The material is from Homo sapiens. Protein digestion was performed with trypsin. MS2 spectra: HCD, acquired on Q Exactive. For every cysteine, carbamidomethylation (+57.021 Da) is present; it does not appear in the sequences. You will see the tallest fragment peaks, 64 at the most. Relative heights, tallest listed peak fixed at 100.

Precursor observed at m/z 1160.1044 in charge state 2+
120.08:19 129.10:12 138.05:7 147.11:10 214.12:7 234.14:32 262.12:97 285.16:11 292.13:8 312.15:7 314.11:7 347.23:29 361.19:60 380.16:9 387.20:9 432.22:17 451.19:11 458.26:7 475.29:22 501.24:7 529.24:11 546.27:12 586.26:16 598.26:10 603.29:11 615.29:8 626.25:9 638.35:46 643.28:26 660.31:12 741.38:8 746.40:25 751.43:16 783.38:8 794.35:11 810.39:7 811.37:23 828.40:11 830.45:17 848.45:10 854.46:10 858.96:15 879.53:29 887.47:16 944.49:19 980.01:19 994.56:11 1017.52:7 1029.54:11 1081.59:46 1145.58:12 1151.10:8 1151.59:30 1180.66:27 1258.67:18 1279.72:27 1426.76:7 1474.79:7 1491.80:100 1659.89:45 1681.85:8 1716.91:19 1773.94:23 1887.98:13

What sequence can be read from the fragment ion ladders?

With a charge of 2+, the precursor at m/z 1160.1044 amounts to 2318.194 Da as a neutral molecule.

From a start of water plus a proton (19.018), the y ions read from the C-terminal end:
y1 147.11: +128.09 = K
y2 234.14: +87.03 = S
y3 347.23: +113.09 = L/I
y4 475.29: +128.06 = Q
y5 638.35: +163.06 = Y
y6 751.43: +113.08 = L/I
y7 879.53: +128.10 = K
y8 994.56: +115.03 = D
y9 1081.59: +87.03 = S
y10 1180.66: +99.07 = V
y11 1279.72: +99.06 = V
y13 1491.80: +212.08 = perhaps D + P (order unknown)
y15 1659.89: +168.09 = perhaps A + P (order unknown)
y16 1716.91: +57.02 = G
y17 1773.94: +57.03 = G
y18 1887.98: +114.04 = N
Last y -> MH+ (whole peptide): 431.22 = a stretch of undetermined residues

b series, read from the N-terminus, beginning at a proton (1.007):
b2 262.12: +261.11 = perhaps F + N (order unknown)
b3 361.19: +99.07 = V
b4 432.22: +71.03 = A
b5 546.27: +114.05 = N
b6 603.29: +57.02 = G
b7 660.31: +57.02 = G
b9 828.40: +168.09 = perhaps A + P (order unknown)
b(n) 1681.85: +853.45 = a stretch of undetermined residues

These singly charged ions give only part of the sequence: {261.11}VANGG{168.09}{212.08}VVSDKLYQLSK. L is written for L/I.

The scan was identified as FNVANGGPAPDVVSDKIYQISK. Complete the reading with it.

The gap of 261.11 is FN, calculated 261.111.
The gap of 168.09 is PA, calculated 168.090.
The gap of 212.08 is PD, calculated 212.080.
The peptide's calculated mass is 2318.191 Da.

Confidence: 99%
Fragment assignments:
- y13, 1491.80
- b2, 262.12
- b3, 361.19
- y5, 638.35
- y9, 1081.59
- y15, 1659.89
- y2, 234.14
- precursor-NH3²⁺, 1151.59
- y7, 879.53
- y3, 347.23
- y10, 1180.66
- y11, 1279.72
- b7-NH3, 643.28
- y13²⁺, 746.40
- b9-NH3, 811.37
- y17, 1773.94
- y4, 475.29
- y19²⁺, 980.01
- imm F, 120.08
- y16, 1716.91
- y18²⁺, 944.49
- y15²⁺, 830.45
- b4, 432.22
- b6-NH3, 586.26
- y6, 751.43
- y17²⁺, 887.47
- y16²⁺, 858.96
- y18, 1887.98
- b7, 660.31
- b5, 546.27
- y1-H2O, 129.10
- NVA internal, 285.16
- b9, 828.40
- b5-NH3, 529.24
- y20²⁺, 1029.54
- b6, 603.29
- y8, 994.56
- y1, 147.11
- precursor-H2O²⁺, 1151.10
- YQ internal, 292.13
- b17, 1681.85
- y4-NH3, 458.26
- PDV internal, 312.15
- b9-H2O, 810.39
- NV internal, 214.12